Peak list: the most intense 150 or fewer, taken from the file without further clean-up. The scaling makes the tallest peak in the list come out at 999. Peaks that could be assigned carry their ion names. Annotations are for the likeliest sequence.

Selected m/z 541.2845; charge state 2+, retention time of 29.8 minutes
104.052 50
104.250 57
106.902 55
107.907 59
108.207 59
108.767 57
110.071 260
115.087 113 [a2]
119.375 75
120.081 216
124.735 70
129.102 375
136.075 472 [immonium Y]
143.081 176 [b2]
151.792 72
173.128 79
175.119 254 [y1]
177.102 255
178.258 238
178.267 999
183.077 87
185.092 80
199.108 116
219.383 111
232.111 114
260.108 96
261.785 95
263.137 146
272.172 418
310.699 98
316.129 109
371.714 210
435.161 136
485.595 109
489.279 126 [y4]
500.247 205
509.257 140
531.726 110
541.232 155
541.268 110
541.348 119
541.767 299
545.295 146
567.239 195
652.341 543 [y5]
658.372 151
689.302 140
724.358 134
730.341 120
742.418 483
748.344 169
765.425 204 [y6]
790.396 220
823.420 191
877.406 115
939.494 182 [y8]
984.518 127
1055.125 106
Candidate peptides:
#1 AASSIYINSR	almost certain
Elemental formula: C46H76N14O16
Calculated mass: 1080.5564 Da
Precursor error: -1.8 ppm
Matched intensity: 20%
Bond coverage: 5 of 9
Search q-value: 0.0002
Protein: Calpain 5 (CAPN5, A0A8I5MXC4)
Protein positions: 552-561
Measured neutral mass: 1080.554 Da
Order not fixed by the main ion series: I7-S9

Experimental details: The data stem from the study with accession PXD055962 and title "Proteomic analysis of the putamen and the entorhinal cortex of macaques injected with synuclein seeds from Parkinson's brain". Sample details: organism: Papio (baboon). Proteins were proteolysed with trypsin. Which instrument and fragmentation? Orbitrap Fusion Lumos and HCD.